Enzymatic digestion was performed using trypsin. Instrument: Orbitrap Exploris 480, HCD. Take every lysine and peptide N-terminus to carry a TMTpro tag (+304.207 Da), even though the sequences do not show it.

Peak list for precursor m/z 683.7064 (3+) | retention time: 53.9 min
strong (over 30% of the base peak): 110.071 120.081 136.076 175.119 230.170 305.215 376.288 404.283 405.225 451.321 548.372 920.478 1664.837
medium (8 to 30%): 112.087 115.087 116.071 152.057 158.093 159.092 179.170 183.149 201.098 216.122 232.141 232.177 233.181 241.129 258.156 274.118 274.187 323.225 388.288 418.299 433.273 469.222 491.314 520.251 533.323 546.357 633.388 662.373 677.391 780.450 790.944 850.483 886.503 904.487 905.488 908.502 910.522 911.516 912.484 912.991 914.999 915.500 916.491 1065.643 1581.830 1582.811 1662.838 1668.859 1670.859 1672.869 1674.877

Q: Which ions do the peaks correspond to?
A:
  112.087 imm. R-NH3
  120.081 imm. F
  158.093 y1-NH3
  159.092 imm. W
  175.119 y1
  258.156 y2-CH4SO
  305.215 cleaved tag
  376.288 a1
  404.283 b1
  405.225 y3-CH4SO
  469.222 y3
  491.314 b2
  520.251 y4-CH4SO
  662.373 parent-CH4SO 3+
  677.391 b3
  790.944 b8 2+
  920.478 b5
  1065.643 y6-CH4SO
  1581.830 y10-CH4SO

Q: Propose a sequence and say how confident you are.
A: VSWQDLKDFM(ox)R
Assignment confidence: very strong, 99%

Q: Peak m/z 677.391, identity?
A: m/z 677.391 is due to b3, that is, the first 3 residues (VSW), charge 1+.

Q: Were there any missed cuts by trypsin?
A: Yes: after K7 (1 in all).